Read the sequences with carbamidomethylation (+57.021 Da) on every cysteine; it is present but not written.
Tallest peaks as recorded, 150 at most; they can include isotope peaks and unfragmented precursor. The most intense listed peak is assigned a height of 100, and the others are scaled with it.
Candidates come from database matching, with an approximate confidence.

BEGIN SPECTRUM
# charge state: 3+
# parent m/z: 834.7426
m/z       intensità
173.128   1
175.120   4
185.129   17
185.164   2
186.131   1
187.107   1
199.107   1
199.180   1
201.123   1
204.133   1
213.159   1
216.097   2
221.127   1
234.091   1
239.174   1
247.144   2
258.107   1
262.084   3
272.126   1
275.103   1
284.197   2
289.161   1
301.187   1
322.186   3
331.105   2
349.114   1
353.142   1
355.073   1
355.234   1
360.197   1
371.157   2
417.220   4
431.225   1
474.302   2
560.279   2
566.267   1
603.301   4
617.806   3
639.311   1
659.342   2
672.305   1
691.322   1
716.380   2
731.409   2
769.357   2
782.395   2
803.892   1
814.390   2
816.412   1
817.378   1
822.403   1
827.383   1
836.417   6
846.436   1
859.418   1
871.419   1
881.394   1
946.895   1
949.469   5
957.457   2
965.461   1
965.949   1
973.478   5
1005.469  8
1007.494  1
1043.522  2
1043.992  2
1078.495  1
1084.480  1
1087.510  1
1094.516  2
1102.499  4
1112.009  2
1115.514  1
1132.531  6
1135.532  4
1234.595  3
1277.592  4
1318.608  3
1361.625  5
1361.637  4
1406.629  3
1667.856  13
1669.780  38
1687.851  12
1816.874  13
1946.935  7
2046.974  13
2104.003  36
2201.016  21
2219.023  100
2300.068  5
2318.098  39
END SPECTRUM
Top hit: ALVN(+0.98)GTEEGRIPEGESMQELSVR
Probability: 0.90
Mods: deamidation on N4
Chemical formula: C103H172N30O40S
Theoretical neutral mass: 2501.2068 Da
Mass error: -0.3 ppm
Stretches of unproven order: A1-L2, G9-I11, P12-E13, G14-E15, S16-M17, Q18-E19, L20-V22
What each peak is: 2219.023 y20; 2318.098 y21; 2104.003 y19; 2201.016 y20-18; 185.129 b2; 1816.874 y16; 2046.974 y18; 1687.851 y15; 2300.068 y21-18; 973.478 y17^2+; 949.469 y8; 175.120 y1; 1361.637 y12; 1135.532 y10; 474.302 y4; 185.164 int LV-28; 284.197 b3; 1043.992 y19-17^2+; 731.409 y6; 201.123 int LS; 186.131 b2 iso1; 258.107 int QE; 213.159 int LV; 187.107 int SV; 272.126 int VN(+0.98)G; 672.305 y12-18^2+; 173.128 int LS-28

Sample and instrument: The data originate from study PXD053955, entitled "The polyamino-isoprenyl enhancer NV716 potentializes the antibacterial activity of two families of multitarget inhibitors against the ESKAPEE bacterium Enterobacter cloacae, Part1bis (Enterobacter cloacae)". Sample source (organism): Enterobacter cloacae. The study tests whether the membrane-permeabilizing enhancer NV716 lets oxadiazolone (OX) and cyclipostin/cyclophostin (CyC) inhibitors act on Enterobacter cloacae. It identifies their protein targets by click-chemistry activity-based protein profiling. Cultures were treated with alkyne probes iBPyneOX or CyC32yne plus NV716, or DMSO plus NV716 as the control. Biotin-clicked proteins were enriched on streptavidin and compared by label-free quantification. The protease used was trypsin. Spectra were acquired on Q Exactive Plus. Processing: isotope clusters collapsed and converted to charge 1; other peaks left as measured.